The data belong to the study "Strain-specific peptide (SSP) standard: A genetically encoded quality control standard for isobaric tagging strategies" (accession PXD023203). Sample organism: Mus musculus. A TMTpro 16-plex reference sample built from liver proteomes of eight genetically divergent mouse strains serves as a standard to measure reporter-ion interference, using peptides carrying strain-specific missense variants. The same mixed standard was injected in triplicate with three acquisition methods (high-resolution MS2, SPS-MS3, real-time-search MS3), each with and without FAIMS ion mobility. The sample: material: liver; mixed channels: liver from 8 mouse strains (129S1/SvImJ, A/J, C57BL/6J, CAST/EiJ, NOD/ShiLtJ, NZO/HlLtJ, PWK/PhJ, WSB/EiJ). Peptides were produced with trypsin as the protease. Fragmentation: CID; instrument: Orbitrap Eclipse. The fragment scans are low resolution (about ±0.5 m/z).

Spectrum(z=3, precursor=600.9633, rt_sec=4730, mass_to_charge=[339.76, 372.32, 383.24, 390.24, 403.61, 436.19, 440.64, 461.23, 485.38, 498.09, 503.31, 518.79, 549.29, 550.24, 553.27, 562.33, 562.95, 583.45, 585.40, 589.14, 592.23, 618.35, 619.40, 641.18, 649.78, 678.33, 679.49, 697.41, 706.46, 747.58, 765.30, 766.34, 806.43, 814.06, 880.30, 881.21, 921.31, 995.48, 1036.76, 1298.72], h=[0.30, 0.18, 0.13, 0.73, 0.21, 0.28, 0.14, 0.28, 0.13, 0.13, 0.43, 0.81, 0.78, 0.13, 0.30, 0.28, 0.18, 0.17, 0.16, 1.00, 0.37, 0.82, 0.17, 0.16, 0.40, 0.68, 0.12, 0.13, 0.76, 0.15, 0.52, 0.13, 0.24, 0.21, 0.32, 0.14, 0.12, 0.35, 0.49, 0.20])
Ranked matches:
1) (+304.21)-MIEQDDFDINTR (high)
PTMs: a TMTpro tag on the N-terminus
Molecular formula: C70[13C]7H122N18[15N]2O27S
Monoisotopic mass: 1799.8685 Da
Error: -0.2 ppm
Bonds covered: 10 of 11
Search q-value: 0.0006
Species: Mus musculus
Precursor neutral mass: 1799.868 Da
Fragment assignments: 618.35 y5, 518.79 b6++, 549.29 b2, 706.46 b9++, 390.24 y3, 678.33 b3, 765.30 y6, 503.31 y4, 649.78 b8++, 592.23 b7++, 995.48 y8, 880.30 y7, 339.76 b3++, 553.27 y9-H2O++, 436.19 b1, 461.23 b5++, 562.33 y9++, 806.43 b4, 814.06 b11++, 1298.72 b8, 372.32 y3-H2O, 619.40 y5 isotope, 583.45 b7-H2O++, 440.64 y7++, 881.21 y7 isotope, 697.41 b9-H2O++, 383.24 y6++, 485.38 y4-H2O, 550.24 b2 isotope, 498.09 y8++, 766.34 y6 isotope, 679.49 b3 isotope, 921.31 b5